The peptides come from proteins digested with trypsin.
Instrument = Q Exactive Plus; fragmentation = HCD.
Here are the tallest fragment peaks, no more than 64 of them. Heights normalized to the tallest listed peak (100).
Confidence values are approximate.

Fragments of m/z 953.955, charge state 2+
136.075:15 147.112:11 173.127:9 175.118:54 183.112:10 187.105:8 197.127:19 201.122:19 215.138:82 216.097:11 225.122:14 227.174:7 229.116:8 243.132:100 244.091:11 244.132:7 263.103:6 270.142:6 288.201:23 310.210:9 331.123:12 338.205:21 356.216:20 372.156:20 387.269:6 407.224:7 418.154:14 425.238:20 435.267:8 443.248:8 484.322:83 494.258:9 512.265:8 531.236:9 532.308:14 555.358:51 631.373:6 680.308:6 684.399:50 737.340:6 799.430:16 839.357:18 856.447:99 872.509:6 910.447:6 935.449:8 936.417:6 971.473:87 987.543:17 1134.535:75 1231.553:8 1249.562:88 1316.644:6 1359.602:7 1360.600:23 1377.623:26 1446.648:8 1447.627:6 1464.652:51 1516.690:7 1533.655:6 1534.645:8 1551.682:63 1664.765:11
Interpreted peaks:
| m/z | ion |
|---|---|
| 175.118 | y1 |
| 288.201 | y2 |
| 387.269 | y3 |
| 484.322 | y4 |
| 555.358 | y5 |
| 684.399 | y6 |
| 799.430 | y7 |
| 856.447 | y8 |
| 971.473 | y9 |
| 1134.535 | y10 |
| 1249.562 | y11 |
| 1377.623 | y12 |
| 1464.652 | y13 |
| 1551.682 | y14 |
| 1664.765 | y15 |
| 243.132 | b2 |
| 356.216 | b3 |
| 443.248 | b4 |
| 936.417 | b8 |
| 1231.553 | y11-H2O |
| 1359.602 | y12-H2O |
| 1360.600 | y12-NH3 |
| 680.308 | y12-H2O 2+ |
| 1446.648 | y13-H2O |
| 1447.627 | y13-NH3 |
| 1534.645 | y14-NH3 |
| 225.122 | b2-H2O |
| 338.205 | b3-H2O |
| 425.238 | b4-H2O |
| 512.265 | b5-H2O |
| 215.138 | a2 |
| 173.127 | int(LS-CO) |
| 183.112 | int(LS-H2O) |
| 197.127 | int(PV) |
| 201.122 | int(LS) |
| 216.097 | int(SQ) |
| 227.174 | int(LL) |
| 244.091 | int(QD) |
| 310.210 | int(PVI) |
| 331.123 | int(SQD) |
| 418.154 | int(SSQD) |
| 136.075 | Imm-Y |
Candidate: ELLSSQDYDGDEAPVIR
Estimated probability: 99%
Chemical formula: C81H127N21O32
Bond coverage: 15 of 16
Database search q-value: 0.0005
Precursor neutral mass: 1905.895 Da